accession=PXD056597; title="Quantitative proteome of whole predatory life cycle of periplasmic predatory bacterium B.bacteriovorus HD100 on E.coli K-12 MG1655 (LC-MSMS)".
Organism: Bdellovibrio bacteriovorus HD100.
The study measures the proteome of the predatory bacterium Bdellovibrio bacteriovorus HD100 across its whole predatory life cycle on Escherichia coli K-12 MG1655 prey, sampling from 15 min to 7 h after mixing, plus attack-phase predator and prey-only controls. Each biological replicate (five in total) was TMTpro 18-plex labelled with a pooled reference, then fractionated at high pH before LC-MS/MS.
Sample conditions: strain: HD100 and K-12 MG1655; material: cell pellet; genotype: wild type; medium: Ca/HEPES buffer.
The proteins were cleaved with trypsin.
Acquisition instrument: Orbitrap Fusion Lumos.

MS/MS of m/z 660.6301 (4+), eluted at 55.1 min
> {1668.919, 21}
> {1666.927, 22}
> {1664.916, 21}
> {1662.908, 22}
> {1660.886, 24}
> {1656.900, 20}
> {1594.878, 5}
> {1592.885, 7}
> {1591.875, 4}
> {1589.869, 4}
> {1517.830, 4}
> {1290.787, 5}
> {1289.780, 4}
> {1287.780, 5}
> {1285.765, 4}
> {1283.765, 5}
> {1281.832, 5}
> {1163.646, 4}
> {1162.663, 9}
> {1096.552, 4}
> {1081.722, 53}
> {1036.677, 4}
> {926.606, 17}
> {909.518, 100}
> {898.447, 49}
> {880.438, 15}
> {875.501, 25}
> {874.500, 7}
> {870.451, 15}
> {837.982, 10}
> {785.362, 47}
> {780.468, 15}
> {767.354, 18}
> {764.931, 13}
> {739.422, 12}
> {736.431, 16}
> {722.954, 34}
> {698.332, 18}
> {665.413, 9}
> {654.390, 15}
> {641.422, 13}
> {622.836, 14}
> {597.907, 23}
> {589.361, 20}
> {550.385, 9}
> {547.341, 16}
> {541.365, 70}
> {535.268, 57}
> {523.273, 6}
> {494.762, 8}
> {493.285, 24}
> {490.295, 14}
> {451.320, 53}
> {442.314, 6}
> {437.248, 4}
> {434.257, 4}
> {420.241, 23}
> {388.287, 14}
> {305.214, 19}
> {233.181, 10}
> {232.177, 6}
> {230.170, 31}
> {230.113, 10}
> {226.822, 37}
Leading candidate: (tmtpro)-NAVFHDGK(tmtpro)PVTAEDVK(tmtpro)
Assignment confidence: almost certain
PTMs: a TMTpro tag on the N-terminus, a TMTpro tag on K8 and a TMTpro tag on K16
Molecular formula: C100[13C]21H194N24[15N]6O34
Calculated monoisotopic mass: 2638.4900 Da
Intensity explained: 19%
Bond coverage: 10 of 15
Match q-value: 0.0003
Protein: ABC-type Dipeptide transport protein, periplasmic (dppA, Q6MQU9)
Assigned peaks:
305.214: cleaved tag
437.248: b5++
451.320: y1+
490.295: b2+
493.285: b8+++
494.762: b6++
523.273: b7++
550.385: y2+
589.361: b3+
665.413: y3+
736.431: b4+
739.422: b8++
875.501: y11-NH3++
1162.663: y8+
Another precursor seems to contribute: (tmtpro)-DDYSLPTK(tmtpro)K(tmtpro) (3+, m/z 660.40): b2+ 535.268, b3+ 698.332, b4+ 785.362, b5+ 898.447, y4+ 1081.722, b7+ 1096.552, y6+ 1281.832